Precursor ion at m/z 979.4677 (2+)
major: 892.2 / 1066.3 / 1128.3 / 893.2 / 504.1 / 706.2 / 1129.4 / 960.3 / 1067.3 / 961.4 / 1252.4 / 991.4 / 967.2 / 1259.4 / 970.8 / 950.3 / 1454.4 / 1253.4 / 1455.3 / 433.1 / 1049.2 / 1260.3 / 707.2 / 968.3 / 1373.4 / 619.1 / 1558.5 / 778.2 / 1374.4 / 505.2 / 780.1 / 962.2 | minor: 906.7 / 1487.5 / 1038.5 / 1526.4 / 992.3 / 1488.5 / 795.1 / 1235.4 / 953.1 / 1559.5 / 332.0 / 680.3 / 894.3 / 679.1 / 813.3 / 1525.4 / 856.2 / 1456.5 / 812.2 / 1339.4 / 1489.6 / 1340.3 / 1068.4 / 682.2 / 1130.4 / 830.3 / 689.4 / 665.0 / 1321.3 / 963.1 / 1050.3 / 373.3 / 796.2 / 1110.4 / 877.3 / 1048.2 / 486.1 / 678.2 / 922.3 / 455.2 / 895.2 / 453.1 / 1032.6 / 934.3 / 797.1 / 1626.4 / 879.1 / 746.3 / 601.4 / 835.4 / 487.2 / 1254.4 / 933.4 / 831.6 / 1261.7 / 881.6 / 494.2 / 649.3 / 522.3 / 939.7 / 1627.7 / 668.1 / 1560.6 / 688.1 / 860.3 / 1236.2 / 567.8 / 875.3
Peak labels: {"y(3) +GQK": 332.0, "y(4) +T": 433.1, "y(5) +A": 504.1, "y(6) +D": 619.1, "y(7) +S": 706.2, "y(8) +W": 892.2, "y(9) +V": 991.4, "y(10) +H": 1128.3, "y(11) +M": 1259.4, "y(12) +N": 1373.4, "y(13) +N": 1487.5, "y(14) +A": 1558.5, "y(14)^2": 780.1, "b(8)": 830.3, "b(9) +H": 967.2, "b(10) +V": 1066.3, "b(11) +W": 1252.4, "b(12) +S": 1339.4, "b(13) +D": 1454.4, "b(14) +A": 1525.4, "b(15) +T": 1626.4, "y(5)-H2O": 486.1, "y(7)-H2O": 688.1, "y(8)-NH3": 875.3, "y(10)-H2O": 1110.4, "b(5)-H2O": 453.1, "b(7)-NH3": 682.2, "b(8)-H2O": 812.2, "b(10)-H2O": 1048.2, "b(10)-NH3": 1049.2, "b(11)-NH3": 1235.4, "y(5) iso1": 505.2, "y(7) iso1": 707.2, "y(8) iso1": 893.2, "b(9) iso1": 968.3, "y(9) iso1": 992.3, "b(10)-NH3 iso1": 1050.3, "b(10) iso1": 1067.3, "y(10) iso1": 1129.4, "b(11)-NH3 iso1": 1236.2, "b(11) iso1": 1253.4, "y(11) iso1": 1260.3, "b(12) iso1": 1340.3, "y(12) iso1": 1374.4, "b(13) iso1": 1455.3, "y(13) iso1": 1488.5, "y(14) iso1": 1559.5}
Proposed peptide: LGTQANNMHVWSDATGQK
Confidence in the match: near certain
Mods: none
Molecular formula: C82H128N26O28S
Calculated monoisotopic mass: 1956.9112 Da
Bonds covered: 12 of 17
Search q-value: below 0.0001
Protein: Inner membrane lipoprotein DcrB (dcrB, P0AEE1)
Precursor neutral mass: 1956.921 Da
Residues the ladder does not order: L1-Q4, G16-K18

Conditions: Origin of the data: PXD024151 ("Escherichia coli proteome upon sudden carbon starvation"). The sample was prepared from Escherichia coli. Sample details: material: cells. The digestion used trypsin. MS instrument: LTQ Orbitrap Elite | fragmentation: CID. Fragment masses are of low resolution, good to about 0.5 m/z.